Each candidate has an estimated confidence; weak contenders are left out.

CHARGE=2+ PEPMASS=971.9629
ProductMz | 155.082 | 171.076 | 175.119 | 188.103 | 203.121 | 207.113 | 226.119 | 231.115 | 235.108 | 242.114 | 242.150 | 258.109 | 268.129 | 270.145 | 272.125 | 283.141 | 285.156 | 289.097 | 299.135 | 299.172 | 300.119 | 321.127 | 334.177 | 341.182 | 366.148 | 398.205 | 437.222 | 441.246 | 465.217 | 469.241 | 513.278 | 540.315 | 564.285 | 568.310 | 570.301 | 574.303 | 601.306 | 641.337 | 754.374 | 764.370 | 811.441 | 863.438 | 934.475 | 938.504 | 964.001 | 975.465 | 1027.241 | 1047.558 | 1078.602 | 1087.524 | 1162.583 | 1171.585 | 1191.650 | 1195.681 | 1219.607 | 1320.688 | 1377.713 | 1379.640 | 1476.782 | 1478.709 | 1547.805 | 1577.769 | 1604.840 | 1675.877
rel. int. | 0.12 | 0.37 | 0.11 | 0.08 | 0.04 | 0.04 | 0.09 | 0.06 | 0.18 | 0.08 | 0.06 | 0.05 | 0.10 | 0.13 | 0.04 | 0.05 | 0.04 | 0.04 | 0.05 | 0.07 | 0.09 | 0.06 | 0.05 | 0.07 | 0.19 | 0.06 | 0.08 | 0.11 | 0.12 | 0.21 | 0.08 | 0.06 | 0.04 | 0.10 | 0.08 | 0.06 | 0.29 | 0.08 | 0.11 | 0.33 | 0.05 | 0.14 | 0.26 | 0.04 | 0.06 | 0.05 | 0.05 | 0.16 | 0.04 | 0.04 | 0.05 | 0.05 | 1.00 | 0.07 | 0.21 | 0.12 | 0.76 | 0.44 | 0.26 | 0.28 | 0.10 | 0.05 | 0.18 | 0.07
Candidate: YAMVVC(+57.02)GDIAVYPSGNAR
ID confidence: 0.99
Modifications: carbamidomethylation on C6
Mass error: +1.8 ppm
Cleavages seen: 12 of 17
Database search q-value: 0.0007
Measured neutral mass: 1941.911 Da
Annotated peaks: y1 (175.119) | y6 (601.306) | y7 (764.370) | y8 (863.438) | y9 (934.475) | y10 (1047.558) | y11 (1162.583) | y12 (1219.607) | y13 (1379.640) | y14 (1478.709) | y15 (1577.769) | b2 (235.108) | b3 (366.148) | b4 (465.217) | b5 (564.285) | a2 (207.113) | a4 (437.222) | internal-PSG (242.114) | internal-AVY (334.177)

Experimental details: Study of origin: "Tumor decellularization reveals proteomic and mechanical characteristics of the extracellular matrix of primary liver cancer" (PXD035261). Origin (species): Homo sapiens. Digestion was done with trypsin. Fragmentation by HCD; spectra measured on Orbitrap Fusion Lumos.